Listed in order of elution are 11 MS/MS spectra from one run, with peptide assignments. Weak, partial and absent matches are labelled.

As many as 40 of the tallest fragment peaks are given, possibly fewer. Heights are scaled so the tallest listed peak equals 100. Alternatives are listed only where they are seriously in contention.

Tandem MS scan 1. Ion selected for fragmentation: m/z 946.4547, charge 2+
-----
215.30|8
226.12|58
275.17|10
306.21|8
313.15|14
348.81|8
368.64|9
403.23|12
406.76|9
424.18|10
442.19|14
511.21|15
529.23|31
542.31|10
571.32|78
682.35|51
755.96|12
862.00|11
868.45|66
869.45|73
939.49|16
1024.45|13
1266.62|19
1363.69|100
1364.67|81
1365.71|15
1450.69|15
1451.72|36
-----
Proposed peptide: PQSESPPETAPAEPAQAGK, probability 99%
Assigned peaks: y14 1363.69, y6 571.32, y9 iso1 869.45, y9 868.45, b2 226.12, y14++ 682.35, b5 529.23, y13 1266.62, y10 939.49, b5-H2O 511.21, b4 442.19, b3 313.15, b10 1024.45, y4 403.23, b4-H2O 424.18, y3 275.17

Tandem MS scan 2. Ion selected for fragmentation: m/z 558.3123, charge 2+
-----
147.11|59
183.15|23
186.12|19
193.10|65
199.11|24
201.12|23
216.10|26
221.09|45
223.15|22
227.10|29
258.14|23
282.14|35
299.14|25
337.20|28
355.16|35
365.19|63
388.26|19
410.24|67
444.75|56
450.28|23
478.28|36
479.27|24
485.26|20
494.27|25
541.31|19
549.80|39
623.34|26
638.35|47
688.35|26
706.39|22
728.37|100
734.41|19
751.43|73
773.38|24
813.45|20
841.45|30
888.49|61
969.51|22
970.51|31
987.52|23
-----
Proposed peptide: GGIHIIDLQK and a sodium ion in place of a proton (+21.982 Da), position not fixed by the fragments, probability 90%
Assigned peaks: b7 728.37, y6 751.43, b4 365.19, y7 888.49, y1 147.11, y7++ 444.75, y5 638.35, p-NH3++ 549.80, b5 478.28, b8 841.45, a4 337.20, a5 450.28, y2-NH3 258.14, b9 969.51, b9++ 485.26, y6-NH3 734.41, y3 388.26

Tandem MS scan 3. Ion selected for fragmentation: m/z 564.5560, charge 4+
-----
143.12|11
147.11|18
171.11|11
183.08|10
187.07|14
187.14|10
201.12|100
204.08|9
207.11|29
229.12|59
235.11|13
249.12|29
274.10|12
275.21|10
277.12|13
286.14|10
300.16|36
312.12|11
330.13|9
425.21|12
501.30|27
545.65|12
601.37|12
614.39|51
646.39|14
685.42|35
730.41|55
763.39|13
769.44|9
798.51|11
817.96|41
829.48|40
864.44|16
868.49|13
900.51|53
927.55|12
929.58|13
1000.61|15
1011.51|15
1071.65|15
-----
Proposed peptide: FSGEVTPESLHAAGLISK[+57.0215]GAVK, probability 35%
Assigned peaks: y16++ 817.96, a2 207.11, y1 147.11, y10 1000.61, y11 1071.65, y6 646.39, y9 929.58, y17++ 868.49, b2 235.11, internal SGE 274.10, y16+++ 545.65, internal GEV 286.14, y15++ 769.44

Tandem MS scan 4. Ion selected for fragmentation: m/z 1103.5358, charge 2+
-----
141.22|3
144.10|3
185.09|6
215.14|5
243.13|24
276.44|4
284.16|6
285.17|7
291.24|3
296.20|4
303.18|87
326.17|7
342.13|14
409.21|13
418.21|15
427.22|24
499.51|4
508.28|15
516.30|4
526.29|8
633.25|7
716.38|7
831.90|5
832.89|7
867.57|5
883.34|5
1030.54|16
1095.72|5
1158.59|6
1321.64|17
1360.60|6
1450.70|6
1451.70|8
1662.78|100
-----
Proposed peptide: LETTVPDEYQGSAVGQIN[+0.9840]QR, probability 90%
Assigned peaks: y15 1662.78, y2 303.18, b4-H2O 427.22, b2 243.13, y12 1321.64, y10 1030.54, y3 418.21, internal PDE 342.13, y13 iso1 1451.70, b5-H2O 526.29, internal PDEYQ 633.25, y6 716.38, y2-H2O 285.17, b3-H2O 326.17, y13 1450.70, y11 1158.59, y15++ 831.90, a2 215.14

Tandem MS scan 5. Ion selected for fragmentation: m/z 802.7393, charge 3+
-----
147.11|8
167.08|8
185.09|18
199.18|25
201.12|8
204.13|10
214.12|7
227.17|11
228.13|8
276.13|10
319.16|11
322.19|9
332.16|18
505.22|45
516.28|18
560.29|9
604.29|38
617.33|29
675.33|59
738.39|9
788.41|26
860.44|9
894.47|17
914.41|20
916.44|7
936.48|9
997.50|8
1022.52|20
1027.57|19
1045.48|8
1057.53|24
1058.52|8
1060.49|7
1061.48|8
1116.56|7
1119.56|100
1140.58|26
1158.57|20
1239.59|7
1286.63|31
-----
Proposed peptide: ILSIAHGSDYTQPSFLAVADDGK as its M+1 isotope, probability 99%
Assigned peaks: y11 1119.56, y7 675.33, y5 505.22, y6 604.29, b12 1286.63, b11-H2O 1140.58, y8 788.41, a2 199.18, b10 1057.53, y10 1022.52, b11 1158.57, internal PS 185.09, internal PSFLA 516.28, internal PSF 332.16, b9 894.47, b2 227.17, y3 319.16, y2 204.13, internal IAH 322.19, y11++ 560.29, internal LS 201.12, internal PS-H2O 167.08, y1 147.11

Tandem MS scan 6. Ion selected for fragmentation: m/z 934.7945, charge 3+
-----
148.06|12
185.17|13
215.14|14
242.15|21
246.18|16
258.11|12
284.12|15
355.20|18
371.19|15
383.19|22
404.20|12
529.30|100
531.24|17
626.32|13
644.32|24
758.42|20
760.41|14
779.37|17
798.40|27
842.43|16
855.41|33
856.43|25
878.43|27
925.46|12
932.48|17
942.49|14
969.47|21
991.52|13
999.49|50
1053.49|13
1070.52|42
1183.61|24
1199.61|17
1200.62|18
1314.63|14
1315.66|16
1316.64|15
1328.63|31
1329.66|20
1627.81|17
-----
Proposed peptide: SSVQEILAYNPDGIMLTNGPGDPADVK as its M+1 isotope, probability 90%
Assigned peaks: y5 529.30, y11 1070.52, y9 855.41, y8 798.40, y12 1183.61, b6 644.32, internal PDGI 383.19, y10 969.47, b5 531.24, y2 246.18, internal QEI 371.19, internal DPA 284.12, internal LT 215.14, y13 1314.63, y11-NH3 1053.49, b9 991.52, b6-H2O 626.32, internal QE 258.11

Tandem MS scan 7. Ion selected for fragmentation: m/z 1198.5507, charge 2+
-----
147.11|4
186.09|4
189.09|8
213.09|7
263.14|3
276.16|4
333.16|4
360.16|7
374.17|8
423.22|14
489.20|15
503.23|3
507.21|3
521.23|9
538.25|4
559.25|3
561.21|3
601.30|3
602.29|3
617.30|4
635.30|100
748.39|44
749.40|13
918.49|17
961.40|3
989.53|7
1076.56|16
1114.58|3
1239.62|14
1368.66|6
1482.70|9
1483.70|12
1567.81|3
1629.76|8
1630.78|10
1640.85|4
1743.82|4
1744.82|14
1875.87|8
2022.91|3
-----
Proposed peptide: STGQFMNFNEYSAGILPDFEK as its M+1 isotope, probability 70% or STGQFMN[+0.9840]FNEYSAGILPDFEK, probability 20% or STGQFMNFN[+0.9840]EYSAGILPDFEK, probability 5%
Either deamidation, or the instrument picked a heavier isotope.
Assigned peaks (best match): y5 635.30, y6 748.39, y8 918.49, y10 1076.56, internal PDFE 489.20, y3 423.22, y15 iso1 1744.82, y11 1239.62, y13 iso1 1483.70, y13 1482.70, b5 521.23, y14 1629.76, b2 189.09, b4 374.17, internal PD 213.09, internal PDF 360.16, y9 989.53, y12 1368.66, y4 538.25, internal GQF 333.16, y2 276.16, internal GQ 186.09, y1 147.11, y15 1743.82, y5-H2O 617.30

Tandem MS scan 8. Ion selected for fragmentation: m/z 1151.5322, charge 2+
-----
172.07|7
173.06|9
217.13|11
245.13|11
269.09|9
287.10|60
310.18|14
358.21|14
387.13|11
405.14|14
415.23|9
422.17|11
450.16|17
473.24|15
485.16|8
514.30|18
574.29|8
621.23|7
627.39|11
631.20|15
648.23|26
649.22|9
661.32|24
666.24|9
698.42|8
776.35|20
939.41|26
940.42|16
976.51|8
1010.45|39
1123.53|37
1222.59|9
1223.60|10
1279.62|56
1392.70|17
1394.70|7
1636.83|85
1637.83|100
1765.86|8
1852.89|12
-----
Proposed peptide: N[+0.9840]GNYSEPFLGVLAYDSTYYK, probability 70% or NGN[+0.9840]YSEPFLGVLAYDSTYYK, probability 25%
Too few site-determining ions to place the modification firmly.
Assigned peaks (best match): y14 iso1 1637.83, y14 1636.83, b3 287.10, y11 1279.62, y8 1010.45, y9 1123.53, y7 939.41, b6-H2O 648.23, y5 661.32, y6 776.35, internal PFLGV 514.30, b4 450.16, y12 1392.70, y3 473.24, internal PFL 358.21, y2 310.18, y16 1852.89, internal PF 245.13, internal PF-CO 217.13, a4 422.17, internal PFLGVL 627.39, y10 iso1 1223.60, y10 1222.59, internal PFLG 415.23, b6-NH3 649.22, b2 173.06, b3-H2O 269.09, b6 666.24, y4 574.29, y15 1765.86, internal GN 172.07

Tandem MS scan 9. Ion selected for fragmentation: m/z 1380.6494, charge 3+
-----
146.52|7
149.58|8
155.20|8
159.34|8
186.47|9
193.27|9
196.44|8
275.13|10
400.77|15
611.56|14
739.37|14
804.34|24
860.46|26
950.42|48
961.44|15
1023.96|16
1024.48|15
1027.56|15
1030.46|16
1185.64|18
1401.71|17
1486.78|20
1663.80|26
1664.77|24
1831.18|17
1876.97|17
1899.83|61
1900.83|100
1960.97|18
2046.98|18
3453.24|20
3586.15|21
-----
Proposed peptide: GEIQYLRPVETDFDIVSEFPSEDDEEAFYQELLSK as its M+2 isotope, probability 60%
Assigned peaks: y16 iso1 1900.83, y16 1899.83, y16++ 950.42, b14 1663.80, b7 860.46, b10 1185.64, b12 1401.71, y17++ 1023.96, y8 1027.56

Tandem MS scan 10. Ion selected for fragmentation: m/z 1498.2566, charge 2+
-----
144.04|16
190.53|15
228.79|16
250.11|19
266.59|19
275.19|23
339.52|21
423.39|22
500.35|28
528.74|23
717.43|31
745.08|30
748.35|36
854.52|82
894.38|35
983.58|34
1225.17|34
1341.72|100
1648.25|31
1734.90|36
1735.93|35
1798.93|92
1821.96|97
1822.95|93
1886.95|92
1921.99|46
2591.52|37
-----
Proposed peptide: DNLEYLYVVSPM[+15.9949]NVGATEEPWALIVR as its M+1 isotope, probability 60%
Assigned peaks: y12 1341.72, y17-CH4SO 1821.96, y16 1798.93, y7 854.52, b6 748.35, b7-NH3 894.38, y8 983.58, y4 500.35

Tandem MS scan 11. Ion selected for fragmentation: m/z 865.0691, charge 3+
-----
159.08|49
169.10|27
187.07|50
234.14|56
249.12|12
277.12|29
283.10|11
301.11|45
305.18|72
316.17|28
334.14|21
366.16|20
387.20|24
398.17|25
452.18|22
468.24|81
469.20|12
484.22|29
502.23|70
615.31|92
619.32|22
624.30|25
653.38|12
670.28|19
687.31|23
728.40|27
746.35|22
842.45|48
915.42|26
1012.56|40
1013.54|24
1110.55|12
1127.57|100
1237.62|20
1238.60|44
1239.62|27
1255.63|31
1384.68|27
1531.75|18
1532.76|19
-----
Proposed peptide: DANPAFADLM[+15.9949]FEQN[+0.9840]GLNLFYASK, probability 95%
Assigned peaks: y10 1127.57, y5 615.31, y4 468.24, y3 305.18, internal PAFAD 502.23, y2 234.14, b2 187.07, a2 159.08, y7 842.45, b3 301.11, y11-NH3 1238.60, y9 1012.56, y11 1255.63, internal FE 277.12, internal PAF 316.17, y6 728.40, internal PA 169.10, y12 1384.68, b9 915.42, b4 398.17, internal PAFA 387.20, b7 687.31, b5-NH3 452.18, y11-H2O++ 619.32, internal FAD 334.14, y11-H2O 1237.62, b7-NH3 670.28, y13 iso1 1532.76, y13 1531.75, internal FE-CO 249.12, y10-NH3 1110.55, b5 469.20, b3-H2O 283.10

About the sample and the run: The sample: organism: Bdellovibrio bacteriovorus; material: cells; extract: whole cell extract; method: Q Exactive, HCD, 120 min gradient. Digested with trypsin. For these spectra the fragmentation method was HCD.